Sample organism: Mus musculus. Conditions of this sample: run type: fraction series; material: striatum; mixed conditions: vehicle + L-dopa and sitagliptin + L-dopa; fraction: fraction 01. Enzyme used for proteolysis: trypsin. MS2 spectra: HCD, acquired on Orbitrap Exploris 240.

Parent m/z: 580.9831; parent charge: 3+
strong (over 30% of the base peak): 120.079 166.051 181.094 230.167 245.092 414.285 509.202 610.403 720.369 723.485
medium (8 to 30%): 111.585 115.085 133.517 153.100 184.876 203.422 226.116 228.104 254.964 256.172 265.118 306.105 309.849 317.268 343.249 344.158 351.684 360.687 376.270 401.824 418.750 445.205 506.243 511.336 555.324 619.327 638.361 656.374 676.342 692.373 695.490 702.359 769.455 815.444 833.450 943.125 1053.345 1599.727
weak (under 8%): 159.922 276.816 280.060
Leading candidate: (+229.16)-LAPVLLGNPQPM(+15.99)VM(+15.99), 99%
Mods: a TMT 6/10/11-plex tag on the N-terminus, oxidation on M12 and oxidation on M14; Chemical formula: C75[13C]4H134N17[15N]O21S2; Share of listed intensity explained: 44%; Backbone bonds with an ion: 8 of 13; Source protein: Anaphase-promoting complex subunit 1 (Anapc1, P53995); Position in protein: 1931-1944; Residues the ladder does not order: L6-Q10, P11-M12
Peak assignments:
* 610.40 = b4
* 723.49 = b5
* 414.29 = b2
* 509.20 = y4
* 166.05 = y1
* 230.17 = cleaved tag
* 445.21 = y4-CH4SO
* 343.25 = b1
* 265.12 = y2
* 344.16 = internal PM(+15.99)V
* 511.34 = b3
* 695.49 = a5